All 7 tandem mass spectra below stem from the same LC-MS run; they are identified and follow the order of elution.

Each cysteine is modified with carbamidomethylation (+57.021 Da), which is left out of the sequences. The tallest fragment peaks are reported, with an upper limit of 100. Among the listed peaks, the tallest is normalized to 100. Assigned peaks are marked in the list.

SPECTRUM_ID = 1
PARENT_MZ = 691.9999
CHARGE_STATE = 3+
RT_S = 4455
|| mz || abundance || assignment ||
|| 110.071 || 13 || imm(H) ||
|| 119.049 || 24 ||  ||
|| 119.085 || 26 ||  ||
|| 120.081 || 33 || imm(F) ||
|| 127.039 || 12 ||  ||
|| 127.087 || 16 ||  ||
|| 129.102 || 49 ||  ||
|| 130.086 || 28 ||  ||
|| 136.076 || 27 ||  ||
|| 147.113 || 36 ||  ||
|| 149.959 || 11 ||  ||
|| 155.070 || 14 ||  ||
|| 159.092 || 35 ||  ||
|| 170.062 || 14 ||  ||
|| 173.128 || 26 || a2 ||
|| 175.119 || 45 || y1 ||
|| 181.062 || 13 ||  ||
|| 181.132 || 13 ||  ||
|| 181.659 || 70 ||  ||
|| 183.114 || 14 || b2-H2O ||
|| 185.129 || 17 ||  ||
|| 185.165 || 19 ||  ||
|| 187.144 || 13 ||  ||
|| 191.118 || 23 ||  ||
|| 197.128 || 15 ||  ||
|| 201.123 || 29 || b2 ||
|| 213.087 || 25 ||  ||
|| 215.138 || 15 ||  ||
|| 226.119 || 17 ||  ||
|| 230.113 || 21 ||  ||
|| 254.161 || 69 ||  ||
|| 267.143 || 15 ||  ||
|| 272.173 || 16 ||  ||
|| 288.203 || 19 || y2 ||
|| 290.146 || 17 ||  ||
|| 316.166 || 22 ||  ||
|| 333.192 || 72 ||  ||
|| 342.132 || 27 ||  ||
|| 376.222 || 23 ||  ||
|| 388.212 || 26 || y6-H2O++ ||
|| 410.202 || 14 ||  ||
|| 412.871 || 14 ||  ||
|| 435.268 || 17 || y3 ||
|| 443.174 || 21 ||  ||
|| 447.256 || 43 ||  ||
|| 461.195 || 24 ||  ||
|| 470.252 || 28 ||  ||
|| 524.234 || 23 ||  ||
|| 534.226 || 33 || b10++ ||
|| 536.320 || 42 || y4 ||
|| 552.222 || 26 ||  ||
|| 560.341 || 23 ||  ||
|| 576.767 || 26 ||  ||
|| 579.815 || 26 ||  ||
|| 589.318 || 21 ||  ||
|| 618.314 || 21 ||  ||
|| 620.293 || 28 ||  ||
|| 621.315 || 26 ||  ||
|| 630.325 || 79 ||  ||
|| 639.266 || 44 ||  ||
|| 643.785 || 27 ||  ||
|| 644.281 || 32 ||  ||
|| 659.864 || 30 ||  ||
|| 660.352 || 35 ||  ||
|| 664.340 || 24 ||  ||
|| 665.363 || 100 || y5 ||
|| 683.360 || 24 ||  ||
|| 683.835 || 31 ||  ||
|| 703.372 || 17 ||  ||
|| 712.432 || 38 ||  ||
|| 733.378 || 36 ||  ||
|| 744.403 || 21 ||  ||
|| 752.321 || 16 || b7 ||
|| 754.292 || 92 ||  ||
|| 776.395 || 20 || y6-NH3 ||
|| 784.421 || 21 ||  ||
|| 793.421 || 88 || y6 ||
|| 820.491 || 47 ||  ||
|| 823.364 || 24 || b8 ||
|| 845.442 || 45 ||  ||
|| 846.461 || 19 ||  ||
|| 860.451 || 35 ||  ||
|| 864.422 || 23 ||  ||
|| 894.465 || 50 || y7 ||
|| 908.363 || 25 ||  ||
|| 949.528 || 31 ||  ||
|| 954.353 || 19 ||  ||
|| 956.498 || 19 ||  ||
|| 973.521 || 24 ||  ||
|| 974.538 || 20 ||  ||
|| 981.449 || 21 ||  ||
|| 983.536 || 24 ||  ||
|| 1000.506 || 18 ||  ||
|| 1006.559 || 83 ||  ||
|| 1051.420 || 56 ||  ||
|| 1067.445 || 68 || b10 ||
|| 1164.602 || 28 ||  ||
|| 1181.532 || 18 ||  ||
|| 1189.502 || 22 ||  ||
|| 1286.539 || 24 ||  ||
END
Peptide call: LSGNQHDAEDLTQETFIR (99%)
Modifications: none
Monoisotopic mass: 2072.9763 Da
Explained intensity: 22%

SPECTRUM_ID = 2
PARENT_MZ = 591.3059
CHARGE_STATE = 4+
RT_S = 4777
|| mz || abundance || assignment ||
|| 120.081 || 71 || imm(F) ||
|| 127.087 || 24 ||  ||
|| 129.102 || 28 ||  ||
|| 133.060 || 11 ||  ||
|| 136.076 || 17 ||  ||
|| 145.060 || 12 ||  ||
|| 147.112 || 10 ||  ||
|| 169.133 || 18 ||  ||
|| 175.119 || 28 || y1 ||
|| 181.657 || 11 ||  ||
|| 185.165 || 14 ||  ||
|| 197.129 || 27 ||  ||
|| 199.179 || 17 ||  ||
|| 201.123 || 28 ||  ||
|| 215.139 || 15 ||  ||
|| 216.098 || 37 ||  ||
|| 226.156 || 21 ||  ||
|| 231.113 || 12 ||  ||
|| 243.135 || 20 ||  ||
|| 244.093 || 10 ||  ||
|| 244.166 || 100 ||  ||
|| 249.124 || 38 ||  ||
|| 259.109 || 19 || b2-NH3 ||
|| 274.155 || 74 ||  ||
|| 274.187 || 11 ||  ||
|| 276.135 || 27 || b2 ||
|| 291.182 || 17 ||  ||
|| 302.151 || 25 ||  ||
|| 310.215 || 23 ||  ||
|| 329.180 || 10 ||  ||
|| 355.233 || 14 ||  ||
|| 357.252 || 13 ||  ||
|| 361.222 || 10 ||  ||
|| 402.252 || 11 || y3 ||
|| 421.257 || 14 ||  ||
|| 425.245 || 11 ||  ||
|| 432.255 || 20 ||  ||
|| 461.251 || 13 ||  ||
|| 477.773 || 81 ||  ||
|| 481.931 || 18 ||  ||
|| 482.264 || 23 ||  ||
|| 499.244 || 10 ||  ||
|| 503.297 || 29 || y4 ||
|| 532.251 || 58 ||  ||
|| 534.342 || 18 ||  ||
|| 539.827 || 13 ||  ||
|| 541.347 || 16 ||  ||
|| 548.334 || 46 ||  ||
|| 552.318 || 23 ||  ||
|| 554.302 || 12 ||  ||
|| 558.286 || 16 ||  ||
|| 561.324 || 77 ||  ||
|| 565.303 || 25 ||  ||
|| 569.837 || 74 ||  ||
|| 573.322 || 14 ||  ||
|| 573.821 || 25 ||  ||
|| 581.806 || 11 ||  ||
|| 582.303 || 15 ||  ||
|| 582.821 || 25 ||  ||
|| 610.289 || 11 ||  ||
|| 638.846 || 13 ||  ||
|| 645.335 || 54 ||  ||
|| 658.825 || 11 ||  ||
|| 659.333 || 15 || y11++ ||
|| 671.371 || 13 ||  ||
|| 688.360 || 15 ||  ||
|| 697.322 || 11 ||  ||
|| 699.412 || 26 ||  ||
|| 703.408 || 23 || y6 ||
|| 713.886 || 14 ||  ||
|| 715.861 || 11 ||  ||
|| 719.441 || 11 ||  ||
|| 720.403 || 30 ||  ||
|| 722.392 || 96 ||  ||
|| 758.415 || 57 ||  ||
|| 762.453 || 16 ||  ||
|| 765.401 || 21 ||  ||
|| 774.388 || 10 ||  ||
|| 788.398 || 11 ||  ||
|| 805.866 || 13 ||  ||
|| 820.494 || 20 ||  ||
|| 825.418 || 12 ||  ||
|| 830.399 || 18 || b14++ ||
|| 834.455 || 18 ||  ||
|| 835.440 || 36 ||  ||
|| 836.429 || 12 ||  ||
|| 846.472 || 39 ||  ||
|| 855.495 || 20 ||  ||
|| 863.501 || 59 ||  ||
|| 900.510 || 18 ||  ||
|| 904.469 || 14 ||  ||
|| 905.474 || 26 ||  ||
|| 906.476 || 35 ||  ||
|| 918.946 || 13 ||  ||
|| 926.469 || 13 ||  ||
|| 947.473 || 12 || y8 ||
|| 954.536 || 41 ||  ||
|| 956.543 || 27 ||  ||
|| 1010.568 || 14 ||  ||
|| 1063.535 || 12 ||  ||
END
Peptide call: FQEAANKQKQELDEISTNIR (90%)
Modifications: none
Monoisotopic mass: 2361.1925 Da
Explained intensity: 10%
Likely interfering peptide: DIPVLIGGGGER/2 at m/z 591.83, with 532.251 -> y6, 645.335 -> y7, 758.415 -> y8, 954.536 -> y10

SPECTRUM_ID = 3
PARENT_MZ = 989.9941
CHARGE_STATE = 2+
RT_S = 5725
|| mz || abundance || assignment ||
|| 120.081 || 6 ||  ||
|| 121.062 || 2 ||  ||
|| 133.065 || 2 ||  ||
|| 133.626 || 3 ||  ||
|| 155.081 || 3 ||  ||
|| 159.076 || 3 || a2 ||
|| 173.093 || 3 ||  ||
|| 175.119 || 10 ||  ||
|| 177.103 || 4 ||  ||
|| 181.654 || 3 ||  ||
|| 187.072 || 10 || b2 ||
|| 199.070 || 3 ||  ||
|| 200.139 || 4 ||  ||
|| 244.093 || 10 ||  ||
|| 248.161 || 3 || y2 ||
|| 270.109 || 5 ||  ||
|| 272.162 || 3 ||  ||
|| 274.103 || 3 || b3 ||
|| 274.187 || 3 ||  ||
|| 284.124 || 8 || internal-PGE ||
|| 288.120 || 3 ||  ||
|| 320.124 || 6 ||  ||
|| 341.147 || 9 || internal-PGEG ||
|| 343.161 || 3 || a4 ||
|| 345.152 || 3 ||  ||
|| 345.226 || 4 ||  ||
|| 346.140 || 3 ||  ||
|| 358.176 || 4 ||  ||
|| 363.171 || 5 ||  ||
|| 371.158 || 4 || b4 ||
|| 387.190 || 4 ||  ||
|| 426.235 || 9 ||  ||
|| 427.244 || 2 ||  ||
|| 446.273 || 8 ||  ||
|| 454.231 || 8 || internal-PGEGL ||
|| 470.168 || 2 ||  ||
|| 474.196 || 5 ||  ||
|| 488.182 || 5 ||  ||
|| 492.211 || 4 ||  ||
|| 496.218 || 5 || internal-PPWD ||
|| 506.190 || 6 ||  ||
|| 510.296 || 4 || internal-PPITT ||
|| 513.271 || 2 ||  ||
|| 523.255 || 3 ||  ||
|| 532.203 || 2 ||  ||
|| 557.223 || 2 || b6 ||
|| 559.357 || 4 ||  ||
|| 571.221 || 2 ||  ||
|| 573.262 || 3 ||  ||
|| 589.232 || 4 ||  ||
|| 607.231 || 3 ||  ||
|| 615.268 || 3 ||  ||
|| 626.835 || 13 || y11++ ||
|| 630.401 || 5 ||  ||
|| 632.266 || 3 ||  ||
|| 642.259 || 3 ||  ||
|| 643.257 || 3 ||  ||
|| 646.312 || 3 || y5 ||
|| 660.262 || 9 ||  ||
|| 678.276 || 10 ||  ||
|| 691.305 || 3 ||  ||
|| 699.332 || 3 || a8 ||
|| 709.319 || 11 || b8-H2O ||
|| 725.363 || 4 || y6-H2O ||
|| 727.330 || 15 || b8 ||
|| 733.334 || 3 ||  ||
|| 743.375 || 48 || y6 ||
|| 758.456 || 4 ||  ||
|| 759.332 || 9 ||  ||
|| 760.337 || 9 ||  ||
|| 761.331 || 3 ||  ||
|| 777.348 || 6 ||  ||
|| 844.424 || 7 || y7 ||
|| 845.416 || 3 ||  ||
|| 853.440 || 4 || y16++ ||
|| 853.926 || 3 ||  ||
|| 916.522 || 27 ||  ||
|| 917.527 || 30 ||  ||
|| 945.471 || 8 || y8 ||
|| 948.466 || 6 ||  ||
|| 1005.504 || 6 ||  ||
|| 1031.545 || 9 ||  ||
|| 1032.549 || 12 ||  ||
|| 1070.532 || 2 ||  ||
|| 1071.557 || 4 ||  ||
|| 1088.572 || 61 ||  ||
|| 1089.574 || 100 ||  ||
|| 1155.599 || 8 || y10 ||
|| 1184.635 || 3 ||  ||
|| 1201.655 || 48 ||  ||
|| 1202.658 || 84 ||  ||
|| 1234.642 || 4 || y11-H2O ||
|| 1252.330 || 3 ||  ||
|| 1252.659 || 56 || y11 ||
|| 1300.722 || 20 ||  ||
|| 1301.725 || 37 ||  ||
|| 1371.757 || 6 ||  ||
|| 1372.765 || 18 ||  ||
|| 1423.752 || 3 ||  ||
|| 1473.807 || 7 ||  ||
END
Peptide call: GESPGEGLPPITTPPWDTK (99%)
Modifications: none
Monoisotopic mass: 1977.9684 Da
Explained intensity: 25%
Likely interfering peptide: GEGFDTAVIGDGTQALTAVR/2 at m/z 989.50, with 175.119 -> y1, 244.093 -> b3, 274.187 -> y2, 345.226 -> y3, 446.273 -> y4, 506.190 -> b5, 559.357 -> y5, 678.276 -> b7, 758.456 -> y7, 777.348 -> b8, 916.522 -> y9, 1031.545 -> y10, 1088.572 -> y11, 1201.655 -> y12, 1300.722 -> y13, 1371.757 -> y14

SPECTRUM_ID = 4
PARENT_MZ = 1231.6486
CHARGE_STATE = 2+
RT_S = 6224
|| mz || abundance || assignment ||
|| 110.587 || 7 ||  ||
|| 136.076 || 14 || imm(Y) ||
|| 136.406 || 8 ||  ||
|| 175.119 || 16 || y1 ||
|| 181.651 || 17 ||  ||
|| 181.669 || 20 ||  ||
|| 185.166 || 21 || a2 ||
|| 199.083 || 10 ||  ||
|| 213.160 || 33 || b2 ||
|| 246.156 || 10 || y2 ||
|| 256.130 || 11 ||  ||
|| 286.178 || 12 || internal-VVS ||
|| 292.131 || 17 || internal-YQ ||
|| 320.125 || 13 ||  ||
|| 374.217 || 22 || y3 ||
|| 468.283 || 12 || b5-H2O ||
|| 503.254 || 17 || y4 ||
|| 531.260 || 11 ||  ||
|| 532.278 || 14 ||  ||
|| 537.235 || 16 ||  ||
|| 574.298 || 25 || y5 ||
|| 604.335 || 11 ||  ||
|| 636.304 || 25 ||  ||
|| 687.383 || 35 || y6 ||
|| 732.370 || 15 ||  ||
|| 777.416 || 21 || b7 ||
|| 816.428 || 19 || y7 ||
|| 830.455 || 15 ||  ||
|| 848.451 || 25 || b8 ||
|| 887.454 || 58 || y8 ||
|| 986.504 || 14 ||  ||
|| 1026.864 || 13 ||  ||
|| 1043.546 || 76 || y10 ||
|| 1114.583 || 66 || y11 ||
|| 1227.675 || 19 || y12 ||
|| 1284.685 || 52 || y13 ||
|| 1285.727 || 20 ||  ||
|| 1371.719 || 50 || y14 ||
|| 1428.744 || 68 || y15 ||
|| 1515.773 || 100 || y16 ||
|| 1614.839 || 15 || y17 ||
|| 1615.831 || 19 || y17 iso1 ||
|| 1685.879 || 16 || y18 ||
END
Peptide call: LVVSSYQAVSGSGLAGVAELAEQAR (99%)
Modifications: none
Monoisotopic mass: 2461.2813 Da
Explained intensity: 78%

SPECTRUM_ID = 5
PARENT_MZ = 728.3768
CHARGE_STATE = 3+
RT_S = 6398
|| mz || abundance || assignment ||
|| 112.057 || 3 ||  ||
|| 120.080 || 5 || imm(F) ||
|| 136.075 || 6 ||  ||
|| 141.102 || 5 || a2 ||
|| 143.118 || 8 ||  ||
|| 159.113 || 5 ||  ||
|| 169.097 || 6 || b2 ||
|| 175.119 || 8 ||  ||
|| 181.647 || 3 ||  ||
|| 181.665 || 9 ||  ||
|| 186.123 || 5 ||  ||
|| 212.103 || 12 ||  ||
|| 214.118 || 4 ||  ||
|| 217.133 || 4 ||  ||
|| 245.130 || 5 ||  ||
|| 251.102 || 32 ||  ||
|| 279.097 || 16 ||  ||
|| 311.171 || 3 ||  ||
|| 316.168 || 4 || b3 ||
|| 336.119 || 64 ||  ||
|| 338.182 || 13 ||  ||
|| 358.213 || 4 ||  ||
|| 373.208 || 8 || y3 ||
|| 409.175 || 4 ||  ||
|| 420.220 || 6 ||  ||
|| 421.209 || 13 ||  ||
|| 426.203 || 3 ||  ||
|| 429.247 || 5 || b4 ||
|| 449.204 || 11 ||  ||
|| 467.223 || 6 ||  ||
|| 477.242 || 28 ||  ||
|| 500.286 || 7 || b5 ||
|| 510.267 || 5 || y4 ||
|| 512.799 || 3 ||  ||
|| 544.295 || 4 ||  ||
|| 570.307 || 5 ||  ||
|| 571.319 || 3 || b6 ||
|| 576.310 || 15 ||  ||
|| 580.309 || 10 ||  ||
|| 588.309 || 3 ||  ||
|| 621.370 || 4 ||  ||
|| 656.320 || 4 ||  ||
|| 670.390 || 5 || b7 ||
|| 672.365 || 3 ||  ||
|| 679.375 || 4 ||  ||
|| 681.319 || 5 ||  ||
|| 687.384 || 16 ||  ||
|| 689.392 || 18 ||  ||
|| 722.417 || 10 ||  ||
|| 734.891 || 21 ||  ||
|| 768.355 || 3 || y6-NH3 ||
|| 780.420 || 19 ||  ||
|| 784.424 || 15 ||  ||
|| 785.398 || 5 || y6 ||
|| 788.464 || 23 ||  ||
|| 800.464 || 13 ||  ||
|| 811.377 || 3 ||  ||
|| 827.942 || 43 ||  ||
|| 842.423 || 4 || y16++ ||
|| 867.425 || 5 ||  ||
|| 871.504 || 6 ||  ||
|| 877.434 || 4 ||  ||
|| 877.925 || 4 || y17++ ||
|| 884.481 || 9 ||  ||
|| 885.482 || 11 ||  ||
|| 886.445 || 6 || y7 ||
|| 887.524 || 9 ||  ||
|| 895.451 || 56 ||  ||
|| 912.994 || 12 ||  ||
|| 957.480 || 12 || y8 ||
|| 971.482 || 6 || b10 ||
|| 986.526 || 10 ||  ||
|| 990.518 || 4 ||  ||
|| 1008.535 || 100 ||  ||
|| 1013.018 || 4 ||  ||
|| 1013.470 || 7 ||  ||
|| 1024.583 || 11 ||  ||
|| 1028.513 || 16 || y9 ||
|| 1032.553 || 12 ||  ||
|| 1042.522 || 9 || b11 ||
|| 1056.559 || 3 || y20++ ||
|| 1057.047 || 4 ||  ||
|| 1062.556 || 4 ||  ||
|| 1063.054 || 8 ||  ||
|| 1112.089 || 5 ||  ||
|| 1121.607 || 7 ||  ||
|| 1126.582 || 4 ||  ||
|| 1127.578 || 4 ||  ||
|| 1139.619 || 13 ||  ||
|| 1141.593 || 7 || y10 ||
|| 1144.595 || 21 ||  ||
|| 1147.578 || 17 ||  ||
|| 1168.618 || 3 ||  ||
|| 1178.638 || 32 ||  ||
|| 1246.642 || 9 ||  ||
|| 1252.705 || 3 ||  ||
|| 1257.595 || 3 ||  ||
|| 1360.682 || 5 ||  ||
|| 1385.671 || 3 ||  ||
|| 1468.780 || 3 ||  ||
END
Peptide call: APFLAAVEDGALAATQFHPEK (90%)
Modifications: none
Monoisotopic mass: 2182.1059 Da
Explained intensity: 12%
Likely interfering peptide: DYGIIDTVLEYR/2 at m/z 728.87, with 175.119 -> y1, 279.097 -> b2, 336.119 -> b3, 338.182 -> y2, 449.204 -> b4, 467.223 -> y3, 580.309 -> y4, 679.375 -> y5, 780.420 -> y6, 877.434 -> b8, 895.451 -> y7, 990.518 -> b9, 1008.535 -> y8, 1178.638 -> y10

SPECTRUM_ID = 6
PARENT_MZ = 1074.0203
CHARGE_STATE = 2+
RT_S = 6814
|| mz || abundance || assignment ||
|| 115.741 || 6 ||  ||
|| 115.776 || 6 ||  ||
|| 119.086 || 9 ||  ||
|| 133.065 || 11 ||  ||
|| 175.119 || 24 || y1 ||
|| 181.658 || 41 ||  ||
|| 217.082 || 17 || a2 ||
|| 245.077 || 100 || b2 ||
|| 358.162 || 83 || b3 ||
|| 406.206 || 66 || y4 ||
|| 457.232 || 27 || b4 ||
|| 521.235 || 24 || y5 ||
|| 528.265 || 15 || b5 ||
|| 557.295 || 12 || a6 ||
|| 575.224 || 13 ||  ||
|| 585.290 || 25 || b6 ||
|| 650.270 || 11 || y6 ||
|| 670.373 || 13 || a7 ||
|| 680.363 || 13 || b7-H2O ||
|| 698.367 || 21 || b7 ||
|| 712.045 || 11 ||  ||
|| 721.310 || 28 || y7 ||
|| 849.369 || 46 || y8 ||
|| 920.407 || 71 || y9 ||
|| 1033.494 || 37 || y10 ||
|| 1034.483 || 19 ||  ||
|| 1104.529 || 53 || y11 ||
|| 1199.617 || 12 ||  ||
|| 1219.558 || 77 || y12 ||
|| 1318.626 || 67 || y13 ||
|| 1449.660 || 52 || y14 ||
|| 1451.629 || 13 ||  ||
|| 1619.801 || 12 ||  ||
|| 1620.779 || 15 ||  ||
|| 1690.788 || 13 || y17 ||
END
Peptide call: DELVAGLMVDALAQAEDSGSR (99%)
Modifications: none
Monoisotopic mass: 2146.0212 Da
Explained intensity: 84%

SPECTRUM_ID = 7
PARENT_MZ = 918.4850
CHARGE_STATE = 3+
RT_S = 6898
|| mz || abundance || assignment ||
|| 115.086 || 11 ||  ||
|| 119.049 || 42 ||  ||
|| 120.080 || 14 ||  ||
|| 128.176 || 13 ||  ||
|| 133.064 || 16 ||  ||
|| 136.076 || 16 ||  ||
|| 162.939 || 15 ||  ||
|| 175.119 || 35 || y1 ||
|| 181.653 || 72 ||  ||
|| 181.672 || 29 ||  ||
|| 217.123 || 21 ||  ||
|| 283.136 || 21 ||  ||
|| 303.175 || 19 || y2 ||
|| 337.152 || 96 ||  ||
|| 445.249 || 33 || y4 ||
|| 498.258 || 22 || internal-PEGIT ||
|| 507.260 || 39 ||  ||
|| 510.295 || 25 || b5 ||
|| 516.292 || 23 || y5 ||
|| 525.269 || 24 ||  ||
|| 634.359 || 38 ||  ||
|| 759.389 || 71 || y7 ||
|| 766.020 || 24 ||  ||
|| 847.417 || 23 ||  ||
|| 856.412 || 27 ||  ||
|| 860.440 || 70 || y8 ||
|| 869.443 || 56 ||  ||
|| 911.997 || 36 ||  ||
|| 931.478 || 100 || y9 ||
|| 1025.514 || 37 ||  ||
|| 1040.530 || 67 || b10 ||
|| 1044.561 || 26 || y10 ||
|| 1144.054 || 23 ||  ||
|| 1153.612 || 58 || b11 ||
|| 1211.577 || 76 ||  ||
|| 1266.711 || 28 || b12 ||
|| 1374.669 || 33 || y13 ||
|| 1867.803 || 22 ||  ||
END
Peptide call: IPEGITTEQALLLTDNLATGWAAAQR (99%)
Modifications: none
Monoisotopic mass: 2752.4396 Da
Explained intensity: 44%

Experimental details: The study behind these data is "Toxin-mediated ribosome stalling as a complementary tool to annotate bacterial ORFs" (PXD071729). Species: Mycobacterium tuberculosis H37Rv. Digestion of the proteins employed trypsin. What were the spectra measured on? Orbitrap Eclipse.